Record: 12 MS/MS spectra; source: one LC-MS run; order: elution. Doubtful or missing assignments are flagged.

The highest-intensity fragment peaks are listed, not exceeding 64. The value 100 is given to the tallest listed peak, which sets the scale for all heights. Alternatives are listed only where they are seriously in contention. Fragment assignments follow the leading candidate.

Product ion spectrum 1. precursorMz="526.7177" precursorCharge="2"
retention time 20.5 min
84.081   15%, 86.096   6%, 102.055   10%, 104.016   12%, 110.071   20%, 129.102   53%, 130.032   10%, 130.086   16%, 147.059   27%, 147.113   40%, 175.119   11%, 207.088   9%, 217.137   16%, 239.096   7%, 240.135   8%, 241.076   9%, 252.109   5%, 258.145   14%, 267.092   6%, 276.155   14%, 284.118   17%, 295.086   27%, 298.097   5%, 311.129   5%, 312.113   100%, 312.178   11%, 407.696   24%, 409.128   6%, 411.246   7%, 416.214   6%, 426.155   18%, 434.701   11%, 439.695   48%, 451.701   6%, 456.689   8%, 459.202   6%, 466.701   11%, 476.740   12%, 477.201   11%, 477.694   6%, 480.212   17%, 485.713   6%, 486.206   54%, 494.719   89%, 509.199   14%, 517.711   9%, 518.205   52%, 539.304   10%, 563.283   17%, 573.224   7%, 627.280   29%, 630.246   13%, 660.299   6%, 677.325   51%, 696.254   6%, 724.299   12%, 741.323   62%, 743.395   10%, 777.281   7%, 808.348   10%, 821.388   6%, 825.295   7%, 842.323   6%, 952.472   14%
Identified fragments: 147.113 = y1 +K; 276.155 = y2 +E; 480.212 = y4 +GM(ox); 627.280 = y5 +F; 741.323 = y6 +N; 439.695 = y7 2+ +H; 312.113 = b2 +C(pam)H; 426.155 = b3 +N; 573.224 = b4 +F; 630.246 = b5 +G; 777.281 = b6 +M(ox); 129.102 = y1-H2O; 130.086 = y1-NH3; 258.145 = y2-H2O; 416.214 = y4-CH4SO; 563.283 = y5-CH4SO; 677.325 = y6-CH4SO; 724.299 = y6-NH3; 407.696 = y7-CH4SO 2+; 409.128 = b3-NH3; 842.323 = b7-CH4SO; 147.059 = a1; 284.118 = a2; 494.719 = precursor-CH4SO 2+; 517.711 = precursor-H2O 2+; 518.205 = precursor-NH3 2+; 252.109 = internal-HN; 84.081 = imm(K-NH3); 102.055 = imm(E); 110.071 = imm(H)
Top hit: C(pam)HNFGM(ox)EK - 90%
Calculated monoisotopic mass: 1051.4215 Da

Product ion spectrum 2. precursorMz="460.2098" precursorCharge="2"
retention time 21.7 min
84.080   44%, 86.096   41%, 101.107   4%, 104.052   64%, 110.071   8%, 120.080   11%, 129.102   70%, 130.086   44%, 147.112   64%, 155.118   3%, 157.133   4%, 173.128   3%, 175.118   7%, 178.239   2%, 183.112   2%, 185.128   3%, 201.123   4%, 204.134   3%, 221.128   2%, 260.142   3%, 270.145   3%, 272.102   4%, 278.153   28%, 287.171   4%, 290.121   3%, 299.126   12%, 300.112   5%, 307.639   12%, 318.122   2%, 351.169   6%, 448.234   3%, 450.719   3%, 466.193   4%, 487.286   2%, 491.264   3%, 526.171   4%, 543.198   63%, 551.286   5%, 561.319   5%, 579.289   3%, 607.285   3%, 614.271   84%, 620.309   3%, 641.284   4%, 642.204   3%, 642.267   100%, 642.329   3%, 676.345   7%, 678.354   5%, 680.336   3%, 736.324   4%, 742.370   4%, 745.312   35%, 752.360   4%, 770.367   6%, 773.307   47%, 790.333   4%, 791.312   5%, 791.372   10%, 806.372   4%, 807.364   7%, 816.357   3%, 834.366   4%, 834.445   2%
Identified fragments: 147.112 = y1 +K; 278.153 = y2 +M; 491.264 = y4 +NV; 620.309 = y5 +E; 300.112 = b2 +C(pyrocam)R; 543.198 = b4 +EN; 272.102 = b4 2+; 642.267 = b5 +V; 773.307 = b6 +M; 129.102 = y1-H2O; 130.086 = y1-NH3; 260.142 = y2-H2O; 526.171 = b4-NH3; 614.271 = a5; 745.312 = a6; 84.080 = imm(K-NH3); 101.107 = imm(K); 104.052 = imm(M)
Top hit: C(pyrocam)RENVMK - 70% / other - 30%

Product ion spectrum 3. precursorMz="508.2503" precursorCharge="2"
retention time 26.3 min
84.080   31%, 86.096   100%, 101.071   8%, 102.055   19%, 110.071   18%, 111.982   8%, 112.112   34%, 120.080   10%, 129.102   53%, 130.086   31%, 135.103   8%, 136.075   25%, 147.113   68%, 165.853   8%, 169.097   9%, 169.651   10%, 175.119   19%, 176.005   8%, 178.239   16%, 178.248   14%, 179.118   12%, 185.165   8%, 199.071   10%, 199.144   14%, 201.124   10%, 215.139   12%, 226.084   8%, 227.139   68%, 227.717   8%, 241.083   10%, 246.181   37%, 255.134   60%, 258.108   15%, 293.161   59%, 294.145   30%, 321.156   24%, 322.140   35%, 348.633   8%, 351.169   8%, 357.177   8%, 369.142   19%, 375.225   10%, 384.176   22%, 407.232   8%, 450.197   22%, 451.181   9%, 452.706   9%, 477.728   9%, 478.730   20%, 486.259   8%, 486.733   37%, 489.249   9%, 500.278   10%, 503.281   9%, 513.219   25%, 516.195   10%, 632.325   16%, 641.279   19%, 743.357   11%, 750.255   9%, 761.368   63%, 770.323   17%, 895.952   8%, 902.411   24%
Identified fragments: 147.113 = y1 +K; 246.181 = y2 +V; 375.225 = y3 +E; 503.281 = y4 +Q; 632.325 = y5 +E; 761.368 = y6 +E; 255.134 = b2 +(+26)-LD; 384.176 = b3 +E; 513.219 = b4 +E; 641.279 = b5 +Q; 770.323 = b6 +E; 129.102 = y1-H2O; 130.086 = y1-NH3; 486.259 = y4-NH3; 743.357 = y6-H2O; 112.112 = a1; 227.139 = a2; 258.108 = internal-EQ; 357.177 = internal-QEV; 516.195 = internal-EEQE; 84.080 = imm(K-NH3); 86.096 = imm(L/I); 101.071 = imm(Q); 102.055 = imm(E)
Top hit: (+26)-LDEEQEVK - 80% / other - 20%

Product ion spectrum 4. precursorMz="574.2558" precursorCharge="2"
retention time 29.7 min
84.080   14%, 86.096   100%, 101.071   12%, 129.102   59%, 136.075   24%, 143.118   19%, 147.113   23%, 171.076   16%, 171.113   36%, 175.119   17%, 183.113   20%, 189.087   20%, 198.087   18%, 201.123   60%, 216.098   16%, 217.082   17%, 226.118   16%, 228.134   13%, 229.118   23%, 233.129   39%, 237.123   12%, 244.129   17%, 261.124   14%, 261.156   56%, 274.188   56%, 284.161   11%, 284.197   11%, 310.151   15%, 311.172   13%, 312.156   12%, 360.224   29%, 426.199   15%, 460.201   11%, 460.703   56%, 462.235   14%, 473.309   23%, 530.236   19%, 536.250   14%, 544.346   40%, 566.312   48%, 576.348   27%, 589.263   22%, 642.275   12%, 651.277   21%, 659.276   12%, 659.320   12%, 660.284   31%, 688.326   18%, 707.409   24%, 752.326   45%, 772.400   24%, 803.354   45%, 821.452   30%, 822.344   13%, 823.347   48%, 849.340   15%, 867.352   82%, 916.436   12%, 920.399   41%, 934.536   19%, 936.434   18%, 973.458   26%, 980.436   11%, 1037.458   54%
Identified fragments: 310.151 = y3 +GPH; 530.236 = y5 +GY; 659.276 = y6 +E; 822.344 = y7 +Y; 460.201 = y8 2+ +P; 229.118 = b2 +EV; 201.123 = a2; 136.075 = imm(Y)
Top hit: EVPYEGYGPH - 80% / other - 20%

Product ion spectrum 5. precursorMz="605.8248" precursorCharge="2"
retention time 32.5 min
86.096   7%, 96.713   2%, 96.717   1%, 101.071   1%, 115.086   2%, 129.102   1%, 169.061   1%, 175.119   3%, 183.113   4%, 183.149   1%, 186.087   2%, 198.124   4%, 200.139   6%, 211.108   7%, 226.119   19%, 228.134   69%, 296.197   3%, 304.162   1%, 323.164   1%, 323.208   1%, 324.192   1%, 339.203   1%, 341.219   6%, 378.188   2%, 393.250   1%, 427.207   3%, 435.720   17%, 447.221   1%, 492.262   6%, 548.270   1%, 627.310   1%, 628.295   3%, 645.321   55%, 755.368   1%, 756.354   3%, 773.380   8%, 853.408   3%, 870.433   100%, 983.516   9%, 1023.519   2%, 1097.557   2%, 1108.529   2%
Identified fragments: 175.119 = y1 +R; 304.162 = y2 +E; 447.221 = y3 +E(me); 548.270 = y4 +T; 645.321 = y5 +P; 323.164 = y5 2+; 773.380 = y6 +Q; 870.433 = y7 +P; 435.720 = y7 2+; 983.516 = y8 +L; 492.262 = y8 2+; 1097.557 = y9 +N; 228.134 = b2 +LN; 341.219 = b3 +L; 627.310 = y5-H2O; 628.295 = y5-NH3; 755.368 = y6-H2O; 756.354 = y6-NH3; 378.188 = y6-H2O 2+; 853.408 = y7-NH3; 427.207 = y7-NH3 2+; 211.108 = b2-NH3; 323.208 = b3-H2O; 324.192 = b3-NH3; 200.139 = a2; 198.124 = internal-PQ-CO; 226.119 = internal-PQ; 339.203 = internal-LPQ; 86.096 = imm(L/I); 101.071 = imm(Q)
Top hit: LNLPQPTE(me)ER - 85% / other - 15%
Calculated monoisotopic mass: 1209.6354 Da

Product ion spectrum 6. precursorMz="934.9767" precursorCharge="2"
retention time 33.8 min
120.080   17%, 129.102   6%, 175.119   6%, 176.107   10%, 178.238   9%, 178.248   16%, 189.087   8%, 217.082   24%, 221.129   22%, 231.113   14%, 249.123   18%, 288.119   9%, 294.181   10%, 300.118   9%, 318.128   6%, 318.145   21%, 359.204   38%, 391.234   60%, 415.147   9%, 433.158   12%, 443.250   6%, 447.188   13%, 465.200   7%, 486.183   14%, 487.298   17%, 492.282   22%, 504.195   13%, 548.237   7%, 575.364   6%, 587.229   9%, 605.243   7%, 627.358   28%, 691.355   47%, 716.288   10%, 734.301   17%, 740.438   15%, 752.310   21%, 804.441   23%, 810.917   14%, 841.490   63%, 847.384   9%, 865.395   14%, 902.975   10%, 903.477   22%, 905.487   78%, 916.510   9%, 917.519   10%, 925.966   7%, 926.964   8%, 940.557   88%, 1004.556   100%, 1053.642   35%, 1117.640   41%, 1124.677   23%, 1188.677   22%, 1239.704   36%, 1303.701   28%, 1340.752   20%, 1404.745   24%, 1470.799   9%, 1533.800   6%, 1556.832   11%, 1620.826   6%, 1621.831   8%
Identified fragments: 175.119 = y1 +R; 359.204 = y3 +PS; 487.298 = y4 +K; 691.355 = y6 +GM(ox); 804.441 = y7 +L; 905.487 = y8 +T; 1004.556 = y9 +V; 1117.640 = y10 +I; 1188.677 = y11 +A; 1303.701 = y12 +D; 1404.745 = y13 +T; 1533.800 = y14 +E; 1620.826 = y15 +S; 810.917 = y15 2+; 249.123 = b2 +FT; 465.200 = b4 +SE; 752.310 = b7 +TDA; 865.395 = b8 +I; 627.358 = y6-CH4SO; 740.438 = y7-CH4SO; 841.490 = y8-CH4SO; 940.557 = y9-CH4SO; 1053.642 = y10-CH4SO; 1124.677 = y11-CH4SO; 1239.704 = y12-CH4SO; 1340.752 = y13-CH4SO; 1556.832 = y15-CH4SO; 231.113 = b2-H2O; 318.145 = b3-H2O; 447.188 = b4-H2O; 548.237 = b5-H2O; 734.301 = b7-H2O; 847.384 = b8-H2O; 221.129 = a2; 902.975 = precursor-CH4SO 2+; 925.966 = precursor-H2O 2+; 189.087 = internal-TS; 217.082 = internal-SE; 288.119 = internal-TDA; 300.118 = internal-TSE-H2O; 318.128 = internal-TSE; 433.158 = internal-SETD; 120.080 = imm(F); 903.477 = precursor-CH4SO 2+ iso1; 1621.831 = y15 iso1
Top hit: FTSETDAIVTLGM(ox)KPSR - 99%
Calculated monoisotopic mass: 1867.9350 Da

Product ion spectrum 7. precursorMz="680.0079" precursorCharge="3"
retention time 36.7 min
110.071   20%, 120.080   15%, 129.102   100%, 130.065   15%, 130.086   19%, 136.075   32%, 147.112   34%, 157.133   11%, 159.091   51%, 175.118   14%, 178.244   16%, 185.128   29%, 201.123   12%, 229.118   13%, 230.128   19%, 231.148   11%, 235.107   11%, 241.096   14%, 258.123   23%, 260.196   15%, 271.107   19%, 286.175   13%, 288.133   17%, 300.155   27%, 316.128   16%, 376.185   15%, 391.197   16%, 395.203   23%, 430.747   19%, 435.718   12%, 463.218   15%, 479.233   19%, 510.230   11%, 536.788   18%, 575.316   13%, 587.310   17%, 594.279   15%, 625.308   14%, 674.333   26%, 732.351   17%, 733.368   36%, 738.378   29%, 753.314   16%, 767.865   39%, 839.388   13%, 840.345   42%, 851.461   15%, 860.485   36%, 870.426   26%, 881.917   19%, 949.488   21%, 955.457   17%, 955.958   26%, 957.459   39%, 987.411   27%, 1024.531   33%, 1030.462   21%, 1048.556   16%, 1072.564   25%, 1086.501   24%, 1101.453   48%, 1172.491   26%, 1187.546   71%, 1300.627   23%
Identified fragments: 147.112 = y1 +K; 260.196 = y2 +L; 733.368 = y6; 870.426 = y7 +H; 435.718 = y7 2+; 957.459 = y8 +S; 479.233 = y8 2+; 1086.501 = y9 +E; 1187.546 = y10 +T; 594.279 = y10 2+; 1300.627 = y11 +I; 732.351 = y12 2+ +Y; 881.917 = y15 2+ +DIA; 955.457 = y16 2+ +F; 391.197 = b3 +KFD; 575.316 = b5 +IA; 738.378 = b6 +Y; 851.461 = b7 +I; 767.865 = b13 2+; 839.388 = b14 2+ +E(me); 129.102 = y1-H2O; 130.086 = y1-NH3; 674.333 = precursor-NH3 3+; 157.133 = internal-IA-CO; 185.128 = internal-IA; 201.123 = internal-DI-CO; 229.118 = internal-DI; 235.107 = internal-AY; 300.155 = internal-DIA; 376.185 = internal-FDI; 463.218 = internal-DIAY; 110.071 = imm(H); 120.080 = imm(F); 136.075 = imm(Y); 955.958 = y16 2+ iso1
Top hit: KFDIAYITESHNDE(me)TLK - 70% / KFDIAYITESHND(me)ETLK - 20%
The doubt is over which residue is modified.

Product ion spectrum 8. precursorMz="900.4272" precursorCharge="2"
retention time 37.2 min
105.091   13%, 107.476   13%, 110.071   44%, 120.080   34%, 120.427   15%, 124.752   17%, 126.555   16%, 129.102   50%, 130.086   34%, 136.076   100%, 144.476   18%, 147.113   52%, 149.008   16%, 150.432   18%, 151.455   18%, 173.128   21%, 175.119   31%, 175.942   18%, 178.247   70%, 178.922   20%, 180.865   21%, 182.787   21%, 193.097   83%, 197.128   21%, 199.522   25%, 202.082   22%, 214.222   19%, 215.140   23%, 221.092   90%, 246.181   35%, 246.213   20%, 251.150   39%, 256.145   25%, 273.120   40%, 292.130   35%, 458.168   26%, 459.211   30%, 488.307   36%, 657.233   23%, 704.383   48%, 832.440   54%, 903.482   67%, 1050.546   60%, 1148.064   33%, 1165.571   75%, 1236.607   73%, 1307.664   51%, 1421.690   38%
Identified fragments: 147.113 = y1 +K; 246.181 = y2 +V; 488.307 = y4 +E(me)V; 704.383 = y6 +SE; 832.440 = y7 +Q; 903.482 = y8 +A; 1050.546 = y9 +F; 1165.571 = y10 +D; 1236.607 = y11 +A; 1421.690 = y13 +NA; 221.092 = b2 +GY; 292.130 = b3 +A; 129.102 = y1-H2O; 130.086 = y1-NH3; 193.097 = a2; 202.082 = internal-SN; 273.120 = internal-ASN; 459.211 = internal-SEE(me)V; 120.080 = imm(F); 136.076 = imm(Y)
Top hit: GYASNAADFAQSEE(me)VVK - 85% / other - 15%
Calculated monoisotopic mass: 1798.8374 Da

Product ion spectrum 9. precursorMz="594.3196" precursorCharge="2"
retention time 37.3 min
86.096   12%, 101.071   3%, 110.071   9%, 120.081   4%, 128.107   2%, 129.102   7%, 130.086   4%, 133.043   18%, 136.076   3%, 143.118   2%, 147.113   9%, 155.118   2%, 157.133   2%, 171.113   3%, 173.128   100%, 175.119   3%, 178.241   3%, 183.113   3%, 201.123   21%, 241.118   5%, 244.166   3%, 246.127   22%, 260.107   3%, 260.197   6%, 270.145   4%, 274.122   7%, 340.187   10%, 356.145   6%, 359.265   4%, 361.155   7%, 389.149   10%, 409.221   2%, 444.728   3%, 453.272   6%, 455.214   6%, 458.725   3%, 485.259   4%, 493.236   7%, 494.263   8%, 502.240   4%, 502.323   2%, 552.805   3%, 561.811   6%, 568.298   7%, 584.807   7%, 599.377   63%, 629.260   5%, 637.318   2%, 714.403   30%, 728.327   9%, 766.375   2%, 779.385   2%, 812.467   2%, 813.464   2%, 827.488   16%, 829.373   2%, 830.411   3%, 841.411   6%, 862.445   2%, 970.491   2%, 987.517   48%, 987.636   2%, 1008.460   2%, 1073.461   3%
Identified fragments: 147.113 = y1 +K; 260.197 = y2 +I; 359.265 = y3 +V; 502.323 = y4 +E(me); 599.377 = y5 +P; 714.403 = y6 +D; 827.488 = y7 +I; 987.517 = y8 +C(cam); 494.263 = y8 2+; 201.123 = b2 +TV; 361.155 = b3 +C(cam); 829.373 = b7; 129.102 = y1-H2O; 130.086 = y1-NH3; 970.491 = y8-NH3; 485.259 = y8-H2O 2+; 183.113 = b2-H2O; 173.128 = a2; 241.118 = internal-PE(me); 246.127 = internal-C(cam)I-CO; 260.107 = internal-VC(cam); 274.122 = internal-C(cam)I; 340.187 = internal-PE(me)V; 356.145 = internal-DPE(me); 389.149 = internal-C(cam)ID; 453.272 = internal-PE(me)VI; 455.214 = internal-DPE(me)V; 86.096 = imm(L/I); 133.043 = imm(C(cam))
Top hit: TVC(cam)IDPE(me)VIK - 90%
Calculated monoisotopic mass: 1186.6268 Da

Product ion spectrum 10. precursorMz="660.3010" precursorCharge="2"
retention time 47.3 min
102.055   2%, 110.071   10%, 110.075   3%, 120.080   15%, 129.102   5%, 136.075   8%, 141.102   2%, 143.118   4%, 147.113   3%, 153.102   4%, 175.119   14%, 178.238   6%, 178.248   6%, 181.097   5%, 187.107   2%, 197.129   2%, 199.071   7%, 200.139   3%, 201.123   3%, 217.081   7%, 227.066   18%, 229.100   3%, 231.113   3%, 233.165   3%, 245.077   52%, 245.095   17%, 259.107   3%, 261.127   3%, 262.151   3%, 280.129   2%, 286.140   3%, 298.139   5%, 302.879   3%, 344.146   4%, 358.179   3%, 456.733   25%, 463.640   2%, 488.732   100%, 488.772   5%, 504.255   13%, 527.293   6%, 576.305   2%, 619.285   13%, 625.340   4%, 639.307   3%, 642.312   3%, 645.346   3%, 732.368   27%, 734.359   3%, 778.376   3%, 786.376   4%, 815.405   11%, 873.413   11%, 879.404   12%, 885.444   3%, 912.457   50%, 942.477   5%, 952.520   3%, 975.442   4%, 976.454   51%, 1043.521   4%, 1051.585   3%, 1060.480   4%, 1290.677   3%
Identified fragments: 175.119 = y1 +R; 504.255 = y3 +E(me)W; 619.285 = y4 +D; 732.368 = y5 +L; 879.404 = y6 +M(ox); 976.454 = y7 +P; 488.732 = y7 2+; 245.077 = b2 +ED; 344.146 = b3 +V; 815.405 = y6-CH4SO; 912.457 = y7-CH4SO; 456.733 = y7-CH4SO 2+; 227.066 = b2-H2O; 102.055 = a1; 217.081 = a2; 197.129 = internal-VP; 245.095 = internal-PM(ox); 261.127 = internal-M(ox)L; 358.179 = internal-PM(ox)L
Top hit: EDVPM(ox)LDE(me)WR - 85% / other - 15%
Calculated monoisotopic mass: 1318.5864 Da

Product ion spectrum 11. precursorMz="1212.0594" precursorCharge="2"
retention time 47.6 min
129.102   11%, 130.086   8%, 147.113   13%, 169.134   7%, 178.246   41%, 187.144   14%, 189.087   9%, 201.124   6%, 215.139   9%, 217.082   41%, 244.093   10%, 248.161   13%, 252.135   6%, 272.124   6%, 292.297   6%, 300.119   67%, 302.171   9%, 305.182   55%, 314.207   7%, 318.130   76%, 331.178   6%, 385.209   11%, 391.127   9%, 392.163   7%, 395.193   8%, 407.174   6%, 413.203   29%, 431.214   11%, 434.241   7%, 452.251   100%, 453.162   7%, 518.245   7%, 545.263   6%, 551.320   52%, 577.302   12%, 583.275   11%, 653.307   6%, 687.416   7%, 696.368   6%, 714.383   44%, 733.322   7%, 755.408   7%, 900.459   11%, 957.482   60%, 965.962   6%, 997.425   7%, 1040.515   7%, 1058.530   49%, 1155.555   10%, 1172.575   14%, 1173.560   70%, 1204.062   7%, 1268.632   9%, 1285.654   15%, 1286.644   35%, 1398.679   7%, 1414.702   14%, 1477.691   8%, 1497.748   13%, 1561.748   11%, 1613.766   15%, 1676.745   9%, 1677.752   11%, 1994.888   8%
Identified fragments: 147.113 = y1 +K; 248.161 = y2 +T; 305.182 = y3 +G; 452.251 = y4 +F; 551.320 = y5 +V; 714.383 = y6 +Y; 900.459 = y7 +W; 957.482 = y8 +G; 1058.530 = y9 +T; 1173.560 = y10 +N(deam); 1286.644 = y11 +L; 1414.702 = y12 +Q; 1561.748 = y13 +M(ox); 217.082 = b2 +SE; 318.130 = b3 +T; 431.214 = b4 +I; 518.245 = b5 +S; 129.102 = y1-H2O; 130.086 = y1-NH3; 434.241 = y4-H2O; 696.368 = y6-H2O; 1040.515 = y9-H2O; 1155.555 = y10-H2O; 1268.632 = y11-H2O; 1497.748 = y13-CH4SO; 300.119 = b3-H2O; 413.203 = b4-H2O; 189.087 = a2; 187.144 = internal-TI-CO; 201.124 = internal-IS; 215.139 = internal-TI; 244.093 = internal-QD; 302.171 = internal-TIS; 391.127 = internal-QDM(ox); 407.174 = internal-GWY
Top hit: SETISTQDM(ox)QLN(deam)TGWYVFGTK - 65% / SETISTQDM(ox)Q(deam)LNTGWYVFGTK - 35%
The doubt is over which residue is modified.

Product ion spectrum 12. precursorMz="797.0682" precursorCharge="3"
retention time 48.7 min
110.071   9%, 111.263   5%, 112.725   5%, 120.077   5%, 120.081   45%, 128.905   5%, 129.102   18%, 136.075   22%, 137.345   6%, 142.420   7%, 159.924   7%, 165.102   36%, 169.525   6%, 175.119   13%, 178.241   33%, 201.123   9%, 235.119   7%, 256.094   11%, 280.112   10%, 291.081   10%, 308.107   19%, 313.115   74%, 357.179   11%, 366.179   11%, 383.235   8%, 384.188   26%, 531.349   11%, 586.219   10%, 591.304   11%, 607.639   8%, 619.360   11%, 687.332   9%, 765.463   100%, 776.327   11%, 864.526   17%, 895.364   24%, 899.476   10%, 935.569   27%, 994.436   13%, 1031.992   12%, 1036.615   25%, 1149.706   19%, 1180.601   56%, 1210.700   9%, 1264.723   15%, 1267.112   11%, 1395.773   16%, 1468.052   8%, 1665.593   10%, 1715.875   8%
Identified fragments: 531.349 = y5; 765.463 = y7 +PH; 383.235 = y7 2+; 864.526 = y8 +V; 935.569 = y9 +A; 1036.615 = y10 +T; 1149.706 = y11 +L; 1264.723 = y12 +D; 1395.773 = y13 +M; 308.107 = b2 +FC(cam); 895.364 = b8; 994.436 = b9 +V; 129.102 = y1-H2O; 201.123 = y4-NH3 2+; 280.112 = a2; 235.119 = internal-PH; 357.179 = internal-VQE; 619.360 = internal-PHLASL; 110.071 = imm(H); 120.081 = imm(F)
Top hit: FC(cam)SGSVQEVMDLTAVPHLASLK - 90%
Calculated monoisotopic mass: 2388.1818 Da

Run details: organism=Prevotella intermedia ATCC 25611 = DSM 20706. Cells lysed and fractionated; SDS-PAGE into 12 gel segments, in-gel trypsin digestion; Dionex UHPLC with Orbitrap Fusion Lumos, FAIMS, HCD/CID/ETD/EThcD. Recorded for this sample: strain: ATCC 25611. Proteolysis: trypsin. How were the spectra acquired? On Orbitrap Fusion Lumos, using HCD.